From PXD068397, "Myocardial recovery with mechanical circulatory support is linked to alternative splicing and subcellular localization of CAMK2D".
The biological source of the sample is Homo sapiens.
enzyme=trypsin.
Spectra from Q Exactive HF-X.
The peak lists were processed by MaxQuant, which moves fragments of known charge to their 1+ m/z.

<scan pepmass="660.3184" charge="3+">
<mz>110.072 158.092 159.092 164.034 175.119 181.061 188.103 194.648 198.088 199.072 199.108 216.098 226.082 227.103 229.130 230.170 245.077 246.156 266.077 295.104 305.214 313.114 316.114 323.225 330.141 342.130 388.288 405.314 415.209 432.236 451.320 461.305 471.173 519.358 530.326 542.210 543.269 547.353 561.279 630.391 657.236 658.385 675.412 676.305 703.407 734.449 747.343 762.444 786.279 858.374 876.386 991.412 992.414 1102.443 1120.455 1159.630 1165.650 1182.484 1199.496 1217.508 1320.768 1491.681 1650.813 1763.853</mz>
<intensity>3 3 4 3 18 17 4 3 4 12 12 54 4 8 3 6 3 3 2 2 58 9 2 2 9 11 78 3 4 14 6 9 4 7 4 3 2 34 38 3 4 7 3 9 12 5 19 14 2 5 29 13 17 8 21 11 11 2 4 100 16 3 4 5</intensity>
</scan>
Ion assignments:
mz,ion
175.119,y1+ +R
246.156,y2+ +A
432.236,y3+ +W
561.279,y4+ +E
676.305,y5+ +D
747.343,y6+ +A
876.386,y7+ +E
991.412,y8+ +D
1120.455,y9+ +E
1217.508,y10+ +P
1763.853,y12+ +NK[+304.2071]
216.098,b2+ +SQ
330.141,b3+ +N
762.444,b4+ +K[+304.2071]
158.092,y1-NH3+
229.130,y2-NH3+
415.209,y3-NH3+
543.269,y4-H2O+
858.374,y7-H2O+
1102.443,y9-H2O+
1199.496,y10-H2O+
198.088,b2-H2O+
199.072,b2-NH3+
313.114,b3-NH3+
188.103,a2+
734.449,a4+
199.108,int(PE-CO)
227.103,int(PE)
245.077,int(ED)
316.114,int(DEA)
342.130,int(PED)
471.173,int(PEDE)
519.358,int(NK[+304.2071]-CO)
542.210,int(PEDEA)
547.353,int(NK[+304.2071])
657.236,int(PEDEAD)
675.412,int(QNK[+304.2071])
159.092,imm. W
305.214,whole tag
Call: SQNK[+304.2071]PEDEADEWAR
Estimated probability: 0.99
Mods: a TMTpro tag on K4
Formula: C77[13C]7H128N22[15N]2O31
Calculated mass: 1977.9353 Da
Precursor error: -1.0 ppm
Explained intensity: 71%
From protein: LIM domain-binding protein 3 (LDB3, O75112)
Protein positions: 252-265
Precursor neutral mass: 1977.933 Da